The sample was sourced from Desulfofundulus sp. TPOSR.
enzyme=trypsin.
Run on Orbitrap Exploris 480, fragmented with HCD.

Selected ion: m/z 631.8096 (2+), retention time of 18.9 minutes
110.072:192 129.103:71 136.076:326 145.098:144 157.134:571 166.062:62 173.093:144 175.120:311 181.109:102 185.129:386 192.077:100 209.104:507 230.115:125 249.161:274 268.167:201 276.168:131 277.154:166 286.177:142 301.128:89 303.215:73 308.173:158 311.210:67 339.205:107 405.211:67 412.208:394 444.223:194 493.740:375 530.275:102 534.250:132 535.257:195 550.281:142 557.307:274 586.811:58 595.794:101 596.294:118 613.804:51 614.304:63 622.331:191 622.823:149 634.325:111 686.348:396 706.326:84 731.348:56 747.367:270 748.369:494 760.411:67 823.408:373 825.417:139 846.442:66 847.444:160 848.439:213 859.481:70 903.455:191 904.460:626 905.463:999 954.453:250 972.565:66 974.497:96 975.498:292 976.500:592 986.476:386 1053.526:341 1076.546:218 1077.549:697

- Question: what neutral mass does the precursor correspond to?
  With 1.00728 as the proton mass, (m/z − 1.00728) × 2 = 1261.605 Da.

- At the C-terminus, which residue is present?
  Residue: arginine (R).

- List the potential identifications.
  YLYHELGPDR
Est. probability: 90%

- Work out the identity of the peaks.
  110.072	immonium H
136.076	immonium Y
175.120	y1
249.161	a2
268.167	internal LGP
277.154	b2
412.208	y7^2
444.223	y4
493.740	y8^2
550.281	y9^2
557.307	y5
686.348	y6
706.326	b5
823.408	y7
986.476	y8

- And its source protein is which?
  Heterodisulfide reductase (GFC01_12475, A0A6N7ISK2, Desulfofundulus thermobenzoicus), residues 125 to 134.

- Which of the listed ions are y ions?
  y1, y4, y5, y6, y7, y8 and y9.

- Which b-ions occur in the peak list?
  b2 and b5.